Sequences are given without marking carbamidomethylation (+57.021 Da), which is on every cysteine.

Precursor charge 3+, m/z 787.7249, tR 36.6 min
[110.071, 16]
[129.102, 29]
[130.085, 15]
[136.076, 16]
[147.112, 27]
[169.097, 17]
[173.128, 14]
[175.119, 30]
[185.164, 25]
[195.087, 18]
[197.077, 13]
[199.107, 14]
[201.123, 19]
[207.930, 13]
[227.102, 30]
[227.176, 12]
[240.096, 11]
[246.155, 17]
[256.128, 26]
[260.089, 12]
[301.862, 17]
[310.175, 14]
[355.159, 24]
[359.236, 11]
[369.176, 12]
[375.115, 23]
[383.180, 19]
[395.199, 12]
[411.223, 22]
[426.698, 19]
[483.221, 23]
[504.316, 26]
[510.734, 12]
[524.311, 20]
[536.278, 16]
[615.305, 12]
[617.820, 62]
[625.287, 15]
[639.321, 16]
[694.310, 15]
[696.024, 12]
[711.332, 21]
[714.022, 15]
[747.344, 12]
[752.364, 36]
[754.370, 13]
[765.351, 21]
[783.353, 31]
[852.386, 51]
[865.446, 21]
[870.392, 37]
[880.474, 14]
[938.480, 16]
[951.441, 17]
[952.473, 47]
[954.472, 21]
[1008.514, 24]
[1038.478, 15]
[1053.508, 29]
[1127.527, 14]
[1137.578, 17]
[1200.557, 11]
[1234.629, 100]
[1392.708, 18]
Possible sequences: {"GHSLETSASVSAPEQQLDLTYK": "very strong, 99%"}
Molecular formula: C101H161N27O38; Theoretical neutral mass: 2360.1496 Da; Precursor error: +1.4 ppm; Matched intensity: 61%; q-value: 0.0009
Explained peaks: 110.071 -> immonium H; 129.102 -> y_1-H2O; 130.085 -> y_1-NH3; 136.076 -> immonium Y; 147.112 -> y_1; 169.097 -> internal AP; 173.128 -> internal SL-CO; 195.087 -> b_2; 199.107 -> internal PE-CO; 201.123 -> internal SL; 227.102 -> internal PE; 256.128 -> internal SAP; 310.175 -> y_2; 355.159 -> internal PEQ; 383.180 -> b_8-H2O++; 395.199 -> b_4; 411.223 -> y_3; 426.698 -> b_9-H2O++; 483.221 -> internal PEQQ; 524.311 -> y_4; 617.820 -> y_10++; 625.287 -> b_6; 694.310 -> b_7-H2O; 711.332 -> internal PEQQLD; 765.351 -> b_8-H2O; 783.353 -> b_8; 852.386 -> b_9-H2O; 870.392 -> b_9; 880.474 -> y_7; 951.441 -> b_10-H2O; 1038.478 -> b_11-H2O; 1127.527 -> b_12; 1137.578 -> y_9; 1234.629 -> y_10; 1392.708 -> y_12

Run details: For digestion, trypsin was used. Instrument and fragmentation method: Q Exactive, HCD.